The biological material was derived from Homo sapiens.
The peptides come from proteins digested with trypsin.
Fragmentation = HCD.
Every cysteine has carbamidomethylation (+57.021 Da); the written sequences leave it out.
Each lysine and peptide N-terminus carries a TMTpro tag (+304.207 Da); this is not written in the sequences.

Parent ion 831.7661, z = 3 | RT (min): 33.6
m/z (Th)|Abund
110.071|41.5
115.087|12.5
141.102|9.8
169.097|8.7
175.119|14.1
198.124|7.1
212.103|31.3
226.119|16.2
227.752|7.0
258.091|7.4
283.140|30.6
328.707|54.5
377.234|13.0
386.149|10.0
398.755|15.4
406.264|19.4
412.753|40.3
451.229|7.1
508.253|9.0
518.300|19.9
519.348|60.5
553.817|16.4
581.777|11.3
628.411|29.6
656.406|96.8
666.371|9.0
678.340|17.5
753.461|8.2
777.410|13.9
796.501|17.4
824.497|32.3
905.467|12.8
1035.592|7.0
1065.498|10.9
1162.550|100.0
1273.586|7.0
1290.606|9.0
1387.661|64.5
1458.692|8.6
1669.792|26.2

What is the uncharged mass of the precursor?
Using (m/z − 1.00728) × 3, the mass is 2492.276 Da.

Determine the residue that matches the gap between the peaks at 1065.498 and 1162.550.
The spacing of 97.052 matches proline (P), whose residue mass is 97.053.

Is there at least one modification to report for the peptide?
None to report.

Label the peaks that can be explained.
  175.119 y(1) +R
  678.340 y(6)
  777.410 y(7) +V
  905.467 y(8) +Q
  1065.498 y(9) +C
  1162.550 y(10) +P
  581.777 y(10)++
  1290.606 y(11) +Q
  1387.661 y(12) +P
  1458.692 y(13) +A
  1669.792 y(15) +PN
  406.264 b(1) +T
  519.348 b(2) +L
  656.406 b(3) +H
  328.707 b(3)++
  753.461 b(4) +P
  377.234 b(4)++
  824.497 b(5) +A
  412.753 b(5)++
  1035.592 b(7) +PN
  518.300 b(7)++
  553.817 b(8)++ +A
  666.371 b(10)++ +PQ
  1273.586 y(11)-NH3
  628.411 a(3)
  796.501 a(5)
  141.102 int PA-CO
  169.097 int PA
  198.124 int PQ-CO
  212.103 int PN
  226.119 int PQ
  258.091 int PC
  283.140 int APN
  386.149 int QPC
  451.229 int PAPNA
  508.253 int PNAPQ
  110.071 immonium H

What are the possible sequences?
TLHPAPNAPQPCQVSSLSER (very high)

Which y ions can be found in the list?
y1, y6, y7, y8, y9, y10, y11, y12, y13 and y15.

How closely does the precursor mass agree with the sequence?
Against the calculated m/z of 831.7662, the error is -0.1 ppm.

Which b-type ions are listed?
b1, b2, b3, b4, b5, b7, b8 and b10.